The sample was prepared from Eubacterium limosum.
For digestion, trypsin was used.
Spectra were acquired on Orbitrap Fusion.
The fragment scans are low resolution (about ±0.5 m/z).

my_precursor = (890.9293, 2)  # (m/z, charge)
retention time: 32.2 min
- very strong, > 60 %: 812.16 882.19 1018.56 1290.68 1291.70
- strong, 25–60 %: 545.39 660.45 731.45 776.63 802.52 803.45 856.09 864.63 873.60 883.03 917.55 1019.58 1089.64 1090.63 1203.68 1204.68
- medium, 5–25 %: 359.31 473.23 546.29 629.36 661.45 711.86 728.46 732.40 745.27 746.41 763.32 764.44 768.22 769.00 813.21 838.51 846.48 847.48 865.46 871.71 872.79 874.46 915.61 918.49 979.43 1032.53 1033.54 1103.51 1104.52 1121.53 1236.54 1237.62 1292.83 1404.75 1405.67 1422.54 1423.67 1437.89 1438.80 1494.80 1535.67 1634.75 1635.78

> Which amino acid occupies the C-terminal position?
Residue: lysine (K).

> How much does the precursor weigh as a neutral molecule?
From (m/z − 1.00728) × 2 we get 1779.844 Da.

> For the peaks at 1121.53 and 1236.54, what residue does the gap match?
Delta = 115.01; match: aspartate (D) (residue mass 115.03).

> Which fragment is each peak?
359.31 → y3 +LVK
545.39 → y4 +W
660.45 → y5 +D
731.45 → y6 +A
802.52 → y7 +A
917.55 → y8 +D
1018.56 → y9 +T
1089.64 → y10 +A
1203.68 → y11 +N
1290.68 → y12 +S
1437.89 → y13 +F
1494.80 → y14 +G
776.63 → y15^2 +G
812.16 → y16^2 +A
763.32 → b9
979.43 → b11 +TD
1121.53 → b13 +AA
1236.54 → b14 +D
1422.54 → b15 +W
1535.67 → b16 +L
1634.75 → b17 +V
473.23 → b6-18
746.41 → b9-17
846.48 → b10-18
1032.53 → b12-18
1033.54 → b12-17
1103.51 → b13-18
847.48 → y17^2 or b10-17
882.19 → precursor-18^2
546.29 → y4 M+1
661.45 → y5 M+1
732.40 → y6 M+1
764.44 → b9 M+1
918.49 → y8 M+1
1019.58 → y9 M+1
1090.63 → y10 M+1
1204.68 → y11 M+1
1237.62 → b14 M+1
1291.70 → y12 M+1
1423.67 → b15 M+1
1635.78 → b17 M+1

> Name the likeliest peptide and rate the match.
SAAGGFSNATDAADWLVK
Confidence: 0.99

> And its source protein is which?
Argininosuccinate lyase (argH, A0ABT5UMU2), residues 359 to 376 (shared; other genes: 1).